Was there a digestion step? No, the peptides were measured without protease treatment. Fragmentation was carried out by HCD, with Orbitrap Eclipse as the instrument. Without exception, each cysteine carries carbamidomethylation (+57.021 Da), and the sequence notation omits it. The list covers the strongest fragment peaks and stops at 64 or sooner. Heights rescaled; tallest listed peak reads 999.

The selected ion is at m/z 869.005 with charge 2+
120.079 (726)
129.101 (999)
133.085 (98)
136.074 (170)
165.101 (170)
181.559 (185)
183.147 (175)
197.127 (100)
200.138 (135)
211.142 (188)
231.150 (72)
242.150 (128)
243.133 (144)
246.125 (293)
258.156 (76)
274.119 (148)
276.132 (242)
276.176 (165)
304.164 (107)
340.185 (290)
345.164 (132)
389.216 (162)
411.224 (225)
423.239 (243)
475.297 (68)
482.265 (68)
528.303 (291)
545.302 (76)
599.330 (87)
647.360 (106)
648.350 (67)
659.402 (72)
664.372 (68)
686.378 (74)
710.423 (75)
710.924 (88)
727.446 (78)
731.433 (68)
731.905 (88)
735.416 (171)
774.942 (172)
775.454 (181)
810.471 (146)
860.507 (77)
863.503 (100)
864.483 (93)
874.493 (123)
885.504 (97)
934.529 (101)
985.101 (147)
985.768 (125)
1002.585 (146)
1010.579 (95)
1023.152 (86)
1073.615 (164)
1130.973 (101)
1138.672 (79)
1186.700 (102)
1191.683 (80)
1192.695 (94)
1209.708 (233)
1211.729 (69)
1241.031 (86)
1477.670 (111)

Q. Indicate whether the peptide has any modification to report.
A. No, none.

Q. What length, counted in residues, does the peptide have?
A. It has 15 residues.

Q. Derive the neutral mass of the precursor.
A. The expression (m/z − 1.00728) × 2 evaluates to 1735.995 Da.

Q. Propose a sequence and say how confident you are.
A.
  FKFQLAKFKAPLEAV (98%)

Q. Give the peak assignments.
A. 528.303 (y5+), 599.330 (y6+), 727.446 (y7+), 874.493 (y8+), 1002.585 (y9+), 1073.615 (y10+), 1186.700 (y11+), 731.433 (y13++), 276.176 (b2+), 423.239 (b3+), 664.372 (b5+), 735.416 (b6+), 863.503 (b7+), 1010.579 (b8+), 1138.672 (b9+), 1209.708 (b10+), 710.423 (b12++), 774.942 (b13++), 810.471 (b14++), 258.156 (b2-H2O+), 647.360 (b5-NH3+), 1191.683 (b10-H2O+), 1192.695 (b10-NH3+), 860.507 (precursor-NH3++), 340.185 (int(PLE)), 389.216 (int(FQL)), 411.224 (int(APLE)), 475.297 (int(AKFK)), 120.079 (imm(F)), 710.924 (b12++ isotope)

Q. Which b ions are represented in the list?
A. b2, b3, b5, b6, b7, b8, b9, b10, b12, b13 and b14.

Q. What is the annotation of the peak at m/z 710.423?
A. m/z 710.423: b12++, the first 12 residues (FKFQLAKFKAPL), charge 2+.

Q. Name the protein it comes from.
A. Secretoglobin family 1D member 1 (SCGB1D1, O95968), residues 42 to 56.